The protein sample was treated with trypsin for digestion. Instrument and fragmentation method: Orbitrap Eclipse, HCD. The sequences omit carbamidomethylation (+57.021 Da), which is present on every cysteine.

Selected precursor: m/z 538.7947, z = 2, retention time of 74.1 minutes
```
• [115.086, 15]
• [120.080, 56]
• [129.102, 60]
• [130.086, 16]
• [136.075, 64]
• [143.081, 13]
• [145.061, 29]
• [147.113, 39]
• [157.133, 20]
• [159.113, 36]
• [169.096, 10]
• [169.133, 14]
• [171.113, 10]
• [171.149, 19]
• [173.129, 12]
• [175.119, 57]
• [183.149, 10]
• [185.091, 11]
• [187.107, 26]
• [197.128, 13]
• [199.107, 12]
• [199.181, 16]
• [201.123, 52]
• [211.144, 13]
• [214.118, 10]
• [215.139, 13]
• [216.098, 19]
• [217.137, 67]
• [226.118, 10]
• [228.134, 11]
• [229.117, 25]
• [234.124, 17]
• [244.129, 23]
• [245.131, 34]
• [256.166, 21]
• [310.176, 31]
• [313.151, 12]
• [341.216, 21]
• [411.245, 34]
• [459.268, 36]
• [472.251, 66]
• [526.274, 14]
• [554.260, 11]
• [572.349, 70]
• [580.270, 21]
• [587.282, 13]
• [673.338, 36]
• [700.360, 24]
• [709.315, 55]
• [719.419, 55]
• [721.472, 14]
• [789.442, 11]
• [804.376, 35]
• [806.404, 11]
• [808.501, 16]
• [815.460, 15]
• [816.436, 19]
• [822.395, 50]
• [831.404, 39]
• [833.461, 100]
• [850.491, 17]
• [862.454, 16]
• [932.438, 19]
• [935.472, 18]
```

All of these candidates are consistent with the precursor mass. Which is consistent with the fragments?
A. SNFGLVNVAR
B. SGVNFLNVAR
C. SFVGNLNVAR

B; SGVNFLNVAR. Number of matched b and y ions: 2 for A, 7 for B and 3 for C.

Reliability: 99%
Marked peaks: imm(F) (120.080) | b(2) (145.061) | y(1) (175.119) | b(3)-H2O (226.118) | b(3) (244.129) | y(4) (459.268) | y(5) (572.349) | y(6) (719.419) | y(7)-NH3 (816.436) | y(7) (833.461)